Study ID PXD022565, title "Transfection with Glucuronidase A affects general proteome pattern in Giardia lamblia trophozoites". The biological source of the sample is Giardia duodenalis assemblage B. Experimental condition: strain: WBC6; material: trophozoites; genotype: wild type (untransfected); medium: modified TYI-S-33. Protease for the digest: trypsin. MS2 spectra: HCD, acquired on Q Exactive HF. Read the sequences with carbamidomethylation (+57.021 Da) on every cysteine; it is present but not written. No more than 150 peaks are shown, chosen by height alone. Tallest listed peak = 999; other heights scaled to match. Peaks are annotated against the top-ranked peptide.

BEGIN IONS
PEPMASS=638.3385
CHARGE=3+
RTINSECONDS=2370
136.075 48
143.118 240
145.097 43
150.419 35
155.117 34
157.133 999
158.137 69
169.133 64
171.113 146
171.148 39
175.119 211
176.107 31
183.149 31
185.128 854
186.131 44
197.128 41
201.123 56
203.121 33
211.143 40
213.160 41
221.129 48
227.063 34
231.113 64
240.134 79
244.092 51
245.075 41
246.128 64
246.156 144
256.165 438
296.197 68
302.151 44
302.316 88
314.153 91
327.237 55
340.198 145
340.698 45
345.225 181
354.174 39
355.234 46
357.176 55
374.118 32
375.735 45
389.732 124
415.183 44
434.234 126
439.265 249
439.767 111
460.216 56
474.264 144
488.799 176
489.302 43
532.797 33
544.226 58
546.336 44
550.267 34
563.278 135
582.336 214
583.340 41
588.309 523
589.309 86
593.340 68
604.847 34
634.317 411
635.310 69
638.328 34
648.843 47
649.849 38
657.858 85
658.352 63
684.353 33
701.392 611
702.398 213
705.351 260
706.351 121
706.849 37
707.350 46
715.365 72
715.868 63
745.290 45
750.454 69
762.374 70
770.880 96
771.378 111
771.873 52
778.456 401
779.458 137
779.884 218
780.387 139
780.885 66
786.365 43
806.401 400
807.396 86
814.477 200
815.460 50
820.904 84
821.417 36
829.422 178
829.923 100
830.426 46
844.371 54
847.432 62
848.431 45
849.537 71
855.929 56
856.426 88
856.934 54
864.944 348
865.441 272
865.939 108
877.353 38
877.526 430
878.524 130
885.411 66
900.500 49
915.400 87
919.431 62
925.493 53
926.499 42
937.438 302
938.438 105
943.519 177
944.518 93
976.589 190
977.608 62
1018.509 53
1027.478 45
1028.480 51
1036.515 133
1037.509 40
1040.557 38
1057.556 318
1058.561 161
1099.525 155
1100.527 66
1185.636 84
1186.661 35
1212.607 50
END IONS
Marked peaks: 175.119 is y1 +R | 246.156 is y2 +A | 345.225 is y3 +V | 474.264 is y4 +E | 588.309 is y5 +N | 701.392 is y6 +L | 814.477 is y7 +I | 943.519 is y8 +E | 1057.556 is y9 +N | 657.858 is y11^2+ +EK | 715.365 is y12^2+ +D | 779.884 is y13^2+ +E | 829.422 is y14^2+ +V | 864.944 is y15^2+ +A | 185.128 is b2 +AL | 256.165 is b3 +A | 355.234 is b4 +V | 1099.525 is b10 | 550.267 is b10^2+ | 1212.607 is b11 +I | 648.843 is y11-H2O^2+ | 770.880 is y13-H2O^2+ | 771.378 is y13-NH3^2+ | 820.904 is y14-NH3^2+ | 855.929 is y15-H2O^2+ | 157.133 is a2 | 327.237 is a4 | 143.118 is int AV-CO | 171.113 is int AV | 244.092 is int NE | 245.075 is int ED | 357.176 is int NEI | 374.118 is int EDE | 415.183 is int AVED | 158.137 is a2 isotope | 186.131 is b2 isotope | 589.309 is y5 isotope | 702.398 is y6 isotope | 715.868 is y12^2+ isotope | 771.873 is y13-NH3^2+ isotope | 780.387 is y13^2+ isotope | 780.885 is y13^2+ 2nd isotope | 829.923 is y14^2+ isotope | 830.426 is y14^2+ 2nd isotope | 856.426 is y15-H2O^2+ isotope | 856.934 is y15-H2O^2+ 2nd isotope | 865.441 is y15^2+ isotope | 865.939 is y15^2+ 2nd isotope | 944.518 is y8 isotope | 1058.561 is y9 isotope | 1100.527 is b10 isotope
Possible peptides:
1. ALAVEDEKNEILNEVAR (0.99)
PTMs: none | Chemical formula: C81H137N23O30 | Share of listed intensity explained: 53% | Bond coverage: 14 of 16 | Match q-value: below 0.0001 | Neutral mass: 1911.994 Da | Stretches of unproven order: A1-L2, E7-K8